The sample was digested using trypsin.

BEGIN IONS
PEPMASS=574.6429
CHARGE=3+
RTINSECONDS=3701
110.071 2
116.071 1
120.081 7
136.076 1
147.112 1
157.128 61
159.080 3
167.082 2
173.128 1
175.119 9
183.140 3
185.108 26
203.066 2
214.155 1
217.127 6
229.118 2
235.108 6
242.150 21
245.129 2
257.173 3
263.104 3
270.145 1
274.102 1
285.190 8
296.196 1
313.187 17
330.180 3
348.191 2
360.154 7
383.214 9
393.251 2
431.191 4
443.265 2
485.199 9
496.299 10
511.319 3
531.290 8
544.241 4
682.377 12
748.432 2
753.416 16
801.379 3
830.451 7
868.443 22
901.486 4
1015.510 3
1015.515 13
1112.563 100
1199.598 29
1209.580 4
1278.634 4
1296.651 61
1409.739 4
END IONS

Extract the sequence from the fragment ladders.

Precursor (3+) at m/z 574.6429: neutral mass 1720.907 Da.

We read the y series from the C-terminus, starting from water plus a proton (19.018):
y1 175.119: +156.101 = R
y3 383.214: +208.095 = a gap that could be A + H
y4 496.299: +113.085 = L/I
y5 682.377: +186.078 = W
y6 753.416: +71.039 = A
y7 868.443: +115.027 = D
y8 1015.510: +147.067 = F
y9 1112.563: +97.053 = P
y10 1199.598: +87.035 = S
y11 1296.651: +97.053 = P
y12 1409.739: +113.088 = L/I
Subtract the last y ion from the whole peptide (MH+): 312.18 = unidentified residues

Here is the b series, read from the N-terminus and starting from a proton (1.007):
b 242.150: +241.143 = a gap that could be L/I + Q
b 313.187: +71.037 = A

That gives <gap 241.143>ALPSPFDAWL<gap 208.095>R; these steps do not settle the rest. I and L are not distinguished.

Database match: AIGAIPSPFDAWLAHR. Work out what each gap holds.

AIG weighs 241.143, for the gap of 241.143.
AH weighs 208.096, for the gap of 208.095.
The whole peptide comes to 1720.905 Da, against 1720.907 measured.

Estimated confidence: very strong
Annotated peaks: 110.07 Imm-H | 120.08 Imm-F | 175.12 y1 | 214.16 a3 | 235.11 internal FD-CO | 242.15 b3 | 245.13 internal PF | 263.10 internal FD | 285.19 a4 | 313.19 b4 | 360.15 internal PFD | 383.21 y3 | 431.19 internal PFDA | 496.30 y4 | 544.24 internal PSPFD | 682.38 y5 | 753.42 y6 | 868.44 y7 | 1015.51 y8 | 1112.56 y9 | 1199.60 y10 | 1278.63 y11-H2O | 1296.65 y11 | 1409.74 y12